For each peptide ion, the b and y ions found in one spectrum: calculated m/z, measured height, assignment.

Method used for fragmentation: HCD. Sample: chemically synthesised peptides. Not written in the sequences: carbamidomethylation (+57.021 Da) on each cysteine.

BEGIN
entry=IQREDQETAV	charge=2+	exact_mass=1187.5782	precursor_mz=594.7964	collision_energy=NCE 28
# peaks
118.09=31 y1;
189.12=64 y2;
242.15=12 b2;
290.17=14 y3;
385.69=19 b6++;
398.25=8 b3;
450.21=39 b7++;
500.74=64 b8++;
536.26=26 b9++;
642.32=29 b5;
770.38=38 b6;
899.42=100 b7;
947.44=14 y8;
1000.47=95 b8;
1071.51=54 b9;
1075.50=6 y9
END

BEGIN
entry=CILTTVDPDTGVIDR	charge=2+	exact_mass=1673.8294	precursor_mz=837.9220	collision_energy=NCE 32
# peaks
175.12=14 y1;
274.12=63 b2;
290.15=2 y2;
387.21=19 b3;
403.23=3 y3;
436.73=1 y8++;
488.25=5 b4;
559.32=3 y5;
660.37=28 y6;
775.39=3 y7;
872.45=100 y8;
987.47=25 y9;
1086.54=13 y10;
1187.59=19 y11;
1288.64=23 y12;
1401.72=17 y13
END

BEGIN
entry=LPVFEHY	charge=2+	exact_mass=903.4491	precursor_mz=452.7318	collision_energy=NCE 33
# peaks
182.08=62 y1;
211.14=20 b2;
310.21=19 b3;
319.14=100 y2;
396.19=92 y6++;
448.18=20 y3;
586.32=2 b5;
595.25=69 y4;
694.32=43 y5;
791.37=22 y6
END

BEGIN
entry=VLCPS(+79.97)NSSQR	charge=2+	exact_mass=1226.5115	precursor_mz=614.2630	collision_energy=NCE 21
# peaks
175.12=1 y1;
213.16=15 b2;
373.19=71 b3;
390.21=2 y3;
428.17=7 y7++;
477.24=2 y4;
508.19=100 y8++;
564.73=7 y9++;
591.28=2 y5;
838.32=1 b7;
855.34=76 y7;
1015.37=17 y8
END

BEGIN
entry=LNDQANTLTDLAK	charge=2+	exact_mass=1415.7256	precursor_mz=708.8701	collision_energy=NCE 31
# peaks
147.11=18 y1;
218.15=25 y2;
228.13=54 b2;
331.23=24 y3;
343.16=46 b3;
446.26=24 y4;
471.22=10 b4;
537.79=2 y10++;
542.26=10 b5;
547.31=50 y5;
595.31=1 y11++;
652.33=2 y12++;
656.30=2 b6;
660.39=36 y6;
757.35=3 b7;
761.44=42 y7;
875.48=83 y8;
946.52=100 y9;
1074.58=26 y10;
1086.51=2 b10;
1189.61=67 y11;
1199.59=3 b11;
1303.65=12 y12
END